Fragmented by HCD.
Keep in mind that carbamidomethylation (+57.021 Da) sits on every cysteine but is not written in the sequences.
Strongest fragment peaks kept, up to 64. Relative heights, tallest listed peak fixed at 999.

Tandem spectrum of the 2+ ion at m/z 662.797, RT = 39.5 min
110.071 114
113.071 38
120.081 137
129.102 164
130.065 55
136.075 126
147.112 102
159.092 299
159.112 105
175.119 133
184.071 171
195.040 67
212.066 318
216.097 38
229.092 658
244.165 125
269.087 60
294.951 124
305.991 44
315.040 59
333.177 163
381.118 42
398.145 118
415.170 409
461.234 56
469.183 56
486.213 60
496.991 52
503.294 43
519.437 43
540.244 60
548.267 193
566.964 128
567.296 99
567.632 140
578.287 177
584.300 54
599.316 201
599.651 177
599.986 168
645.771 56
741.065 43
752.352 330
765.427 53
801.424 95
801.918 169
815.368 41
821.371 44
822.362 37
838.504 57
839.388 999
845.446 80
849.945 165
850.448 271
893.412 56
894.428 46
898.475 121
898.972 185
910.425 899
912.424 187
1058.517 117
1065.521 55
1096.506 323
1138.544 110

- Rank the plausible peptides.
  NNWASGFSQGEK
Certainty: very strong
Lower-ranked matches: none

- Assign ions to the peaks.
  Imm-F = 120.081; y1-H2O = 129.102; y1 = 147.112; Imm-W = 159.092; b2-NH3 = 212.066; internal SQ = 216.097; b2 = 229.092; y3 = 333.177; b3-NH3 = 398.145; b3 = 415.170; y4 = 461.234; b4-NH3 = 469.183; b4 = 486.213; y10-NH3(2+) = 540.244; y5 = 548.267; y7 = 752.352; y8-H2O = 821.371; y8-NH3 = 822.362; y8 = 839.388; y9 = 910.425; y10 = 1096.506

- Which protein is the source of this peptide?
  Tubulin gamma-2 chain (TUBG2, Q9NRH3), residues 102 to 113; number of other genes with the same peptide: 1.